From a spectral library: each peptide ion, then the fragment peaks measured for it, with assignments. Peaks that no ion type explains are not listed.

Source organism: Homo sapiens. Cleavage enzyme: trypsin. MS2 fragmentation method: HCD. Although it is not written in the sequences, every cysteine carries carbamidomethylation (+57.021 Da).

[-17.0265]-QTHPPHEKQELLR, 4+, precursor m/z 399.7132
    158.092: 12 (y1-NH3)
    175.118: 69 (y1)
    195.112: 12 (internal-PP)
    207.123: 13 (internal-HP-CO)
    235.118: 45 (internal-HP)
    239.113: 8 (internal-TH)
    249.097: 7 (internal-HE-H2O)
    267.108: 22 (internal-HE)
    271.176: 17 (y2-NH3)
    288.202: 100 (y2)
    320.691: 8 (y5-H2O++)
    322.150: 55 (a3)
    332.134: 21 (b3-H2O)
    332.170: 9 (internal-HPP)
    341.156: 6 (b6++)
    350.145: 74 (b3)
    351.532: 8 (y8+++)
    364.160: 8 (internal-PHE)
    383.882: 16 (y9+++)
    416.233: 19 (y10+++)
    447.197: 9 (b4)
    449.259: 8 (y7-H2O++)
    461.212: 16 (b8-NH3++)
    492.255: 8 (internal-PHEK)
    512.317: 15 (y4-H2O)
    518.281: 14 (y8-NH3++)
    526.794: 46 (y8++)
    530.328: 41 (y4)
    566.315: 8 (y9-H2O++)
    566.807: 15 (y9-NH3++)
    575.320: 33 (y9++)
    589.307: 15 (internal-PPHEK)
    641.359: 23 (y5-NH3)
    658.386: 25 (y5)
    681.307: 6 (b6)
    786.480: 18 (y6)
    810.350: 6 (b7)
    898.499: 8 (y7-NH3)
    915.522: 22 (y7)
Chance of being right: 99%

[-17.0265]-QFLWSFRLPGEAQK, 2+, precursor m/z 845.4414
    101.072: 14 (immonium Q)
    102.055: 8 (immonium E)
    120.081: 33 (immonium F)
    129.102: 70 (y1-H2O)
    130.086: 28 (y1-NH3)
    147.113: 30 (y1)
    155.081: 10 (internal-PG)
    159.092: 100 (immonium W)
    200.103: 6 (internal-AQ)
    235.107: 6 (internal-SF)
    257.161: 14 (y2-H2O)
    258.145: 30 (y2-NH3)
    275.171: 7 (y2)
    284.124: 12 (internal-PGE)
    346.211: 11 (y3)
    355.161: 9 (b3-NH3)
    372.190: 12 (b3)
    483.218: 5 (internal-PGEAQ)
    530.278: 6 (a4)
    558.271: 17 (b4)
    612.295: 5 (y6-NH3)
    629.325: 18 (y6)
    898.512: 5 (y8)
    920.479: 6 (a7)
    948.473: 30 (b7)
    1033.556: 16 (a8)
    1045.574: 9 (y9)
    1061.550: 15 (b8)
    1115.586: 9 (y10-NH3)
    1132.612: 22 (y10)
    1215.623: 7 (b10)
    1316.682: 17 (a11)
    1318.696: 8 (y11)
    1344.673: 35 (b11)
    1387.716: 10 (a12)
    1415.710: 11 (b12)
Chance of being right: 99%

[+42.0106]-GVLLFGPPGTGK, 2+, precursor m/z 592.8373
    120.081: 3 (immonium F)
    127.087: 1 (internal-GP-CO)
    155.081: 2 (internal-GP)
    171.113: 2 (a2)
    199.107: 4 (b2)
    199.180: 3 (internal-LL-CO)
    204.133: 2 (y2)
    227.175: 1 (internal-LL)
    284.197: 14 (a3)
    305.181: 3 (y3)
    312.191: 100 (b3)
    353.180: 1 (internal-PPGT)
    362.202: 2 (y4)
    410.204: 3 (internal-PPGTG)
    425.275: 27 (b4)
    441.244: 2 (y5-H2O)
    459.254: 11 (y5)
    538.299: 7 (y6-H2O)
    556.309: 49 (y6)
    572.346: 3 (b5)
    595.317: 8 (y7-H2O)
    613.330: 58 (y7)
    742.388: 4 (y8-H2O)
    760.397: 58 (y8)
    873.482: 18 (y9)
Chance of being right: 99%